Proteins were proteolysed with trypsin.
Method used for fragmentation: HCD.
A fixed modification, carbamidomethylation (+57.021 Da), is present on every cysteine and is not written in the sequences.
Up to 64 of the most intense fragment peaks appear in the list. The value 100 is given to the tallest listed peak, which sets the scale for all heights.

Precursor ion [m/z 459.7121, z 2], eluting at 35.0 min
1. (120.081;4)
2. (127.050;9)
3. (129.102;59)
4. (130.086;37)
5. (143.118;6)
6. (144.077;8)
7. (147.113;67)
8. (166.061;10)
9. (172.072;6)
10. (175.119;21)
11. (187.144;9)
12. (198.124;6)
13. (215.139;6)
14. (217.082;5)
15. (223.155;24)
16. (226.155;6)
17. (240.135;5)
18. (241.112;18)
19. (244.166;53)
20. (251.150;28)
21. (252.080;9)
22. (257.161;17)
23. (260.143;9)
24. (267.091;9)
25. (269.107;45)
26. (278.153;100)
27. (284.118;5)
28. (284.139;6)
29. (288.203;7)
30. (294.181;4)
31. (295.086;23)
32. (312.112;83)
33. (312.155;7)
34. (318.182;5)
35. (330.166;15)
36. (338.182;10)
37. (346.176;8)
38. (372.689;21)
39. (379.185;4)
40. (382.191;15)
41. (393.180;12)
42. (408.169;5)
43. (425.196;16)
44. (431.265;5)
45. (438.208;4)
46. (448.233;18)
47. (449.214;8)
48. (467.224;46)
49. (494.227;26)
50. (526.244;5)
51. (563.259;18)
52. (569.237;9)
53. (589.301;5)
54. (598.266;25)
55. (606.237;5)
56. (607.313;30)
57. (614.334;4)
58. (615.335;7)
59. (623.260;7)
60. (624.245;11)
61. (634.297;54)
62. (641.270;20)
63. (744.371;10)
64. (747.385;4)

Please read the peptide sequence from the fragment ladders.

Given a precursor m/z of 459.7121 and a charge of 2+, the neutral mass equals 917.410 Da.

y fragments, read from the C-terminus, starting with one water and one proton (19.018):
y1 147.113: +128.095 = K
y2 278.153: +131.040 = M
y3 393.180: +115.027 = D
y4 494.227: +101.047 = T
y5 607.313: +113.086 = L/I
y6 744.371: +137.058 = H
What is left from the last y ion to MH+: 174.05 = maybe S + S

b fragments, read from the N-terminus, starting with one proton (1.007):
b 312.112: +311.105 = a gap, not read here
b 425.196: +113.084 = L/I
b 526.244: +101.048 = T
b 641.270: +115.026 = D
Whole peptide (MH+, less water) minus the last b ion: 259.14 = maybe K + M; order not shown

Partial sequence: [gap 174.05]HLTDMK. L stands for leucine or isoleucine, which have the same mass.

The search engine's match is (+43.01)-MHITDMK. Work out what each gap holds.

(+43.01)-M weighs 174.046, for the gap of 174.05.
Peptide mass: 917.410 Da (calculated).

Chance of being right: 99%
Matched peaks: y1-H2O (129.10), y1-NH3 (130.09), y1 (147.11), y2-H2O (260.14), y2 (278.15), a2 (284.12), b2 (312.11), ITD-H2O internal (312.16), ITD internal (330.17), y6++ (372.69), y3 (393.18), b3 (425.20), HITD internal (467.22), y4 (494.23), b4 (526.24), y5-H2O (589.30), y5 (607.31), b5-H2O (623.26), b5 (641.27), y6 (744.37)